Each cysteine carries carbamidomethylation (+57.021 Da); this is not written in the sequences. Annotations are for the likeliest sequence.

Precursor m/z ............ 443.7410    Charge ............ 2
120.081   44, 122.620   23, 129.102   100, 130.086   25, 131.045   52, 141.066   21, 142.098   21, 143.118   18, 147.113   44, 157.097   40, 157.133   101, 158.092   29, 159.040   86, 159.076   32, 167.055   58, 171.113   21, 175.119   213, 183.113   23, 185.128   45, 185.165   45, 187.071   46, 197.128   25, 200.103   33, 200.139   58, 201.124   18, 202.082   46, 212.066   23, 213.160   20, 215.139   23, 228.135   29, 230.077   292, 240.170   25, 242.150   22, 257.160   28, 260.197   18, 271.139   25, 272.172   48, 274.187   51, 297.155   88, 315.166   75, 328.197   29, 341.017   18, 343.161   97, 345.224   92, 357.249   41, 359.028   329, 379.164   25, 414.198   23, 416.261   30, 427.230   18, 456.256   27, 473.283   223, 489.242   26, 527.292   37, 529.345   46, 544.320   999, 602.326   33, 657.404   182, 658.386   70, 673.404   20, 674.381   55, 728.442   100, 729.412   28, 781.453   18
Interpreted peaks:
131.045	a1+
143.118	int(AV-CO)
157.133	int(AI-CO)
158.092	y1-NH3+
159.040	b1+
171.113	int(AV)
175.119	y1+
185.128	int(AI)
200.103	int(AQ)
202.082	a2+
212.066	b2-H2O+
230.077	b2+
257.160	y2-NH3+
271.139	int(AQA)
274.187	y2+
315.166	a3+
328.197	y3-NH3+
343.161	b3+
345.224	y3+
414.198	b4+
456.256	y4-NH3+
473.283	y4+
527.292	y5-NH3+
544.320	y5+
657.404	y6+
728.442	y7+
Top candidate: [+43.0058]-DAIAQAVR
Confidence in the match: high, 90%
Modified residues: carbamylation on the N-terminus | Elemental formula: C36H63N13O13 | Bonds covered: 7 of 7 | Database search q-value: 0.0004 | Source protein: Transketolase (TKT, P29401) | Taxon: Homo sapiens | Observed mass: 885.467 Da

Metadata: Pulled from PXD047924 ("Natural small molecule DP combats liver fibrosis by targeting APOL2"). The sample was taken from Homo sapiens. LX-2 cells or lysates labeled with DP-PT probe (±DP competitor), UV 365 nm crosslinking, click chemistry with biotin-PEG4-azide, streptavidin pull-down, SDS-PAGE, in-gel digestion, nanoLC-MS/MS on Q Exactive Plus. Experimental condition: strain: LX-2; material: hepatic stellate cells (live-cell labeling); comparison: 10 µM DP-PT probe versus no-probe control. The digestion used trypsin. Frag. method: HCD.